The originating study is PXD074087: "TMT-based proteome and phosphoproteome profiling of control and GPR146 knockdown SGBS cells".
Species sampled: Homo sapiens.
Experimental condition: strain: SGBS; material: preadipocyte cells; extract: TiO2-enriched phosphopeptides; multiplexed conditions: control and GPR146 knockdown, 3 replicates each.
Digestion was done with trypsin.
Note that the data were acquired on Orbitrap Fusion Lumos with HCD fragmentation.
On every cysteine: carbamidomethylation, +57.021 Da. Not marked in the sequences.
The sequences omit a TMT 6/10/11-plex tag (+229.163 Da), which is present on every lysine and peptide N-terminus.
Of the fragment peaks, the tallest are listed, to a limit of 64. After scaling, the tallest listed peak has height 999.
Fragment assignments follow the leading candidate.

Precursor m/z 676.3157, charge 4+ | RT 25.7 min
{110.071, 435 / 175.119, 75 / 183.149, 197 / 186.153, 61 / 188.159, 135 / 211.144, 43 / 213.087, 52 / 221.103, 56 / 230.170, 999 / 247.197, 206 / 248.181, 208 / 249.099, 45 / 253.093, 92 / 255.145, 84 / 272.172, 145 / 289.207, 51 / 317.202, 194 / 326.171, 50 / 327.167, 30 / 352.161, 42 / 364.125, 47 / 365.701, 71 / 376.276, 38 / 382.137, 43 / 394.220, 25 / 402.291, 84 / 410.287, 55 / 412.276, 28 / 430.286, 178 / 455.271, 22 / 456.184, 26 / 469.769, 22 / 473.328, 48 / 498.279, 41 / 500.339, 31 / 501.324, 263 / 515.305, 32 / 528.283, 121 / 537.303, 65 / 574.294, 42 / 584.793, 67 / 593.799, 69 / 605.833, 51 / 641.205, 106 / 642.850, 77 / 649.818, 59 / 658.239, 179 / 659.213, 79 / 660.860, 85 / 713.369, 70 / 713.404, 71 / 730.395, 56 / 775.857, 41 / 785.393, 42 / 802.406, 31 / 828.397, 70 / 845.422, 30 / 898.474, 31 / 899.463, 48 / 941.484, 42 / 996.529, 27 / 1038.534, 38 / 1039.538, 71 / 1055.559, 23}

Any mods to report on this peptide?
Yes. On the peptide: phosphorylation on S7.

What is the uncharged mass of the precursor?
(m/z − 1.00728) × 4 = 2701.234 Da.

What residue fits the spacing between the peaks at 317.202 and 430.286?
Observed 113.084, residue mass 113.084, matched to leucine or isoleucine (L/I).

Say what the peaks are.
ion	m/z
y1 +R	175.12
y2 +P	272.17
y4 +SR	515.31
y6 +NT	730.40
y6(2+)	365.70
y7 +D	845.42
y9 +PL	1055.56
y9(2+)	528.28
b1 +S	317.20
b2 +L	430.29
b3 +A	501.32
b5 +PD	713.40
y2-17	255.15
y4-17	498.28
y6-17	713.37
y7-17	828.40
y8-17	941.48
y9-17	1038.53
b2-18	412.28
b7-98(2+)	469.77
b9-98(2+)	584.79
a1	289.21
a2	402.29
a3	473.33
DPL internal	326.17
DEH-18 internal	364.13
DEH internal	382.14
Imm-H	110.07
tag ion	230.17

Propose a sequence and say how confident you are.
SLAPDRS[Phospho]DDEHDPLDNTSRPR (high)

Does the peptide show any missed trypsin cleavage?
Missed cleavage count: 1; located after R6.